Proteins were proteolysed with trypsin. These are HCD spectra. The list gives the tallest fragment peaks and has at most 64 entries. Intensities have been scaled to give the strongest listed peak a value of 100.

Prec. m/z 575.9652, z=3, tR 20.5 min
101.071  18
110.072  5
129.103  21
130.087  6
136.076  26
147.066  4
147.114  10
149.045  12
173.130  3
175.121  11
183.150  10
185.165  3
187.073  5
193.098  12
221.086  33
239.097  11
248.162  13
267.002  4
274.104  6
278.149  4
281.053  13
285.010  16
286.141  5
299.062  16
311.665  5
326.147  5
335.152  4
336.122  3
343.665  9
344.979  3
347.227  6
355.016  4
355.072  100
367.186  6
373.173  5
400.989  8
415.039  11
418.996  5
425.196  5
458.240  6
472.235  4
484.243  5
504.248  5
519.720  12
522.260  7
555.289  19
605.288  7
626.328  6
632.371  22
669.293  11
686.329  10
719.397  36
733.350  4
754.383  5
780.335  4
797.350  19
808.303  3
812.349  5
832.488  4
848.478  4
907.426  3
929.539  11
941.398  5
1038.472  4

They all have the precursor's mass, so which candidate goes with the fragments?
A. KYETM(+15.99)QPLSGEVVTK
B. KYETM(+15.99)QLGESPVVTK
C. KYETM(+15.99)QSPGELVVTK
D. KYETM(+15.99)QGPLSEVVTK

Option: A; peptide: KYETM(+15.99)QPLSGEVVTK. Looking at matched b and y ions, we get 12 for A, 8 for B, 9 for C and 8 for D.

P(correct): 99%
Fragment annotation:
y1 147.114
y2 248.162
y3 347.227
y6 632.371
y7 719.397
y8 832.488
y9 929.539
b4 522.260
b5 669.293
b5(2+) 335.152
b6 797.350
b8(2+) 504.248
y1-H2O 129.103
y1-NH3 130.087
b5-H2O(2+) 326.147
b6-NH3 780.335
int(SGE) 274.104
int(GEV) 286.141
int(SGEV) 373.173
int(PLSGE) 484.243
immonium Q 101.071
immonium Y 136.076